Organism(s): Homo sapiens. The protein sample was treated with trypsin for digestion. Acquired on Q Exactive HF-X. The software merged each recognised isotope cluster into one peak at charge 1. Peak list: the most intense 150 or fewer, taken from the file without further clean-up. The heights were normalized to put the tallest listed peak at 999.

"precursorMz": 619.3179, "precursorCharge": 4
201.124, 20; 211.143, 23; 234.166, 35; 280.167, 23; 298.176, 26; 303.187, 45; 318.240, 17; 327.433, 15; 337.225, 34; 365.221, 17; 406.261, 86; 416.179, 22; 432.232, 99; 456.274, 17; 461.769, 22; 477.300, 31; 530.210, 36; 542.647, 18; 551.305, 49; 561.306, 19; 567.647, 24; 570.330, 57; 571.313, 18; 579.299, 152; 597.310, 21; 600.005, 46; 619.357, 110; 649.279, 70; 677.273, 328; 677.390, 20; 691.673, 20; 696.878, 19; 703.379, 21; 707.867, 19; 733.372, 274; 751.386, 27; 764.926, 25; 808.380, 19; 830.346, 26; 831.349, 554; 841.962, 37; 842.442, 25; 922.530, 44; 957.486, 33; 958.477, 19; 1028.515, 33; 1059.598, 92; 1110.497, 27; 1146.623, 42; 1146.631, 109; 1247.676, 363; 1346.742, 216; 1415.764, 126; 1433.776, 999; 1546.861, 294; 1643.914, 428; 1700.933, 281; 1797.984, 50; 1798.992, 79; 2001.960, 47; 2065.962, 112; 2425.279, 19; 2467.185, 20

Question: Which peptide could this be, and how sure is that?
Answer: R(+6)AS(ph)EFPGPLSVTSHGR(+6)PEAPGTK(+4), high, 99%

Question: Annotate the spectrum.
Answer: 201.124 [int(LS)] | 211.143 [int(PL)] | 234.166 [b2] | 280.167 [int(PLS-H2O)] | 298.176 [int(PLS)] | 303.187 [b3-H3PO4] | 365.221 [int(PGPL)] | 406.261 [y4] | 416.179 [b7²⁺] | 432.232 [b4-H3PO4] | 461.769 [y9²⁺] | 477.300 [y5] | 530.210 [b4] | 567.647 [y17³⁺] | 579.299 [b5-H3PO4] | 600.005 [y18³⁺] | 649.279 [a5] | 677.273 [b5] | 703.379 [y7] | 733.372 [b7-H3PO4] | 764.926 [y15-H2O²⁺] | 831.349 [b7] | 841.962 [y17-H2O²⁺] | 842.442 [y17-NH3²⁺] | 922.530 [y9] | 1059.598 [y10] | 1110.497 [b10-H2O] | 1146.623 [y11] | 1247.676 [y12] | 1346.742 [y13] | 1415.764 [y14-H2O] | 1433.776 [y14] | 1546.861 [y15] | 1643.914 [y16] | 1700.933 [y17] | 1797.984 [y18] | 1798.992 [y18 13C]